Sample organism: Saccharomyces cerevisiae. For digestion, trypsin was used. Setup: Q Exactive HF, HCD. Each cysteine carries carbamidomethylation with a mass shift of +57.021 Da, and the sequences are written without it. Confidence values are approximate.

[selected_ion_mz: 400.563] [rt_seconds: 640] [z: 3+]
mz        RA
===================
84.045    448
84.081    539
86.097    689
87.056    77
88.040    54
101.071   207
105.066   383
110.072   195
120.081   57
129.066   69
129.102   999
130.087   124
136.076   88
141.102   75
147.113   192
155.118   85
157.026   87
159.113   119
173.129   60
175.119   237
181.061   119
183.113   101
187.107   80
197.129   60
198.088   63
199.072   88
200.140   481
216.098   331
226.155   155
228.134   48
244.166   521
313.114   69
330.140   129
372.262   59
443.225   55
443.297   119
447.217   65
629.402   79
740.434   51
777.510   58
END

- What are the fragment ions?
  y1+ +K: 147.11
y2+ +P: 244.17
y3+ +K: 372.26
y4+ +A: 443.30
y6+ +SV: 629.40
b2+ +SQ: 216.10
b3+ +N: 330.14
b4+ +I: 443.23
y1-H2O+: 129.10
y1-NH3+: 130.09
y2-H2O+: 226.16
y7-NH3+: 740.43
b2-H2O+: 198.09
b2-NH3+: 199.07
b3-NH3+: 313.11
immonium Q-NH3: 84.05
immonium K-NH3: 84.08
immonium L/I: 86.10
immonium N: 87.06
immonium Q: 101.07

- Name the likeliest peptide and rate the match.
  SQNIQSVAKPK
Match probability: 0.99